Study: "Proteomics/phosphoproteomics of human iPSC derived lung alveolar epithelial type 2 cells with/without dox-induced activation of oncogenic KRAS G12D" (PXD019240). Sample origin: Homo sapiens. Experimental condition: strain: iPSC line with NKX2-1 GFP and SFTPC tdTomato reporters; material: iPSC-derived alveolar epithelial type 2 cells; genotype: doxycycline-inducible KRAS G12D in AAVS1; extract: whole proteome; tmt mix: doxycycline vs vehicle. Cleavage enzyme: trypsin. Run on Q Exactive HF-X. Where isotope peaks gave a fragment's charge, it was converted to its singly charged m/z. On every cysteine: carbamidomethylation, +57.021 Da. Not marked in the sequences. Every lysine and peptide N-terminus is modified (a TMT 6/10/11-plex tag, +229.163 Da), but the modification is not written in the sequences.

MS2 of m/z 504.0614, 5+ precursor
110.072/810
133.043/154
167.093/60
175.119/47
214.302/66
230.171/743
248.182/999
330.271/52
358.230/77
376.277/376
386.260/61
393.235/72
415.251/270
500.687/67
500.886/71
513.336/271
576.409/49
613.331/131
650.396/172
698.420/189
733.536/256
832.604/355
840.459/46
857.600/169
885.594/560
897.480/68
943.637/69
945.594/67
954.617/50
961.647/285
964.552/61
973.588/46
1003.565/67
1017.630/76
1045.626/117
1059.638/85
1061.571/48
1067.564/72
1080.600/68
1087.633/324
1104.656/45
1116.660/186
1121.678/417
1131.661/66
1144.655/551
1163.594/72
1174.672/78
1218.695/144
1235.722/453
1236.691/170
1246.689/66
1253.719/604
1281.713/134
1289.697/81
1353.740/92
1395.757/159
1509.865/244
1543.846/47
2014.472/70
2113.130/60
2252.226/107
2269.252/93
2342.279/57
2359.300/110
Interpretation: QGLKCEDCGM(+15.99)NVHHK 0.99
Chemical formula: C96[13C]12H177N28[15N]3O31S3; Calculated mass: 2515.2703 Da; Intensity explained: 35%; Bond coverage: 10 of 14; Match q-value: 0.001; Species: Homo sapiens
Fragment assignments:
110.072	imm. H
230.171	whole tag
885.594	b4
376.277	y1
513.336	y2
415.251	b2
650.396	y3
857.600	a4
133.043	imm. C(cam)
1045.626	b5
1289.697	b7
1174.672	b6
358.230	b1
1017.630	a5
1163.594	y8-CH4SO
1067.564	y7
1003.565	y7-CH4SO